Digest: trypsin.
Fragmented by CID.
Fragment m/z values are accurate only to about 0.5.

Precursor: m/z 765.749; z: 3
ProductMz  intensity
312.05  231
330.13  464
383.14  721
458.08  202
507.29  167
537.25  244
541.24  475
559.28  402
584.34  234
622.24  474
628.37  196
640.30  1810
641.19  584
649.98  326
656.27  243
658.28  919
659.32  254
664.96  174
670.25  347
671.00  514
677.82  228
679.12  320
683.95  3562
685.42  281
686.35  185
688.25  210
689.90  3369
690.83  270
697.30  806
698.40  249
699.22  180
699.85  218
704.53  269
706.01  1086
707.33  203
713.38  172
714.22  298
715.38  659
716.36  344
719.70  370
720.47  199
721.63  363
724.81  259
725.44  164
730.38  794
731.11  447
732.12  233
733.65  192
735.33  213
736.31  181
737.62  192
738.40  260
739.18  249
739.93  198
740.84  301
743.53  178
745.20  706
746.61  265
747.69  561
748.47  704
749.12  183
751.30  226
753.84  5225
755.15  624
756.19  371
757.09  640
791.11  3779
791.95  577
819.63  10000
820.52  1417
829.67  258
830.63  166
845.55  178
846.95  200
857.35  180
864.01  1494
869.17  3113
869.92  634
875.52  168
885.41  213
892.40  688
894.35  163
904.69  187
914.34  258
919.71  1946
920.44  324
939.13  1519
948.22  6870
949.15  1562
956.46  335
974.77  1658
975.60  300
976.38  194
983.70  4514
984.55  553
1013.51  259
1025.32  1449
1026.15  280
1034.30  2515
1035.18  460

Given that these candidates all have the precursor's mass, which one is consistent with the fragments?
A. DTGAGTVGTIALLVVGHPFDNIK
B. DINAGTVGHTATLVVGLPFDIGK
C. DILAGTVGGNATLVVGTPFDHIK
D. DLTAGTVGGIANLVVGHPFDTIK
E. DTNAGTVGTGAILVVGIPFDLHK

Answer: D

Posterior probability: 99%
Fragment assignments: 1013.51 -> y9 | 706.01 -> y13 2+ | 791.11 -> y15 2+ | 819.63 -> y16 2+ | 869.17 -> y17 2+ | 919.71 -> y18 2+ | 948.22 -> y19 2+ | 983.70 -> y20 2+ | 1034.30 -> y21 2+ | 689.90 -> y21 3+ | 330.13 -> b3 | 559.28 -> b6 | 658.28 -> b7 | 715.38 -> b8 | 885.41 -> b10 | 956.46 -> b11 | 939.13 -> y19-H2O 2+ | 974.77 -> y20-H2O 2+ | 1025.32 -> y21-H2O 2+ | 640.30 -> b7-H2O | 641.19 -> b7-H2O isotope | 659.32 -> b7 isotope | 716.36 -> b8 isotope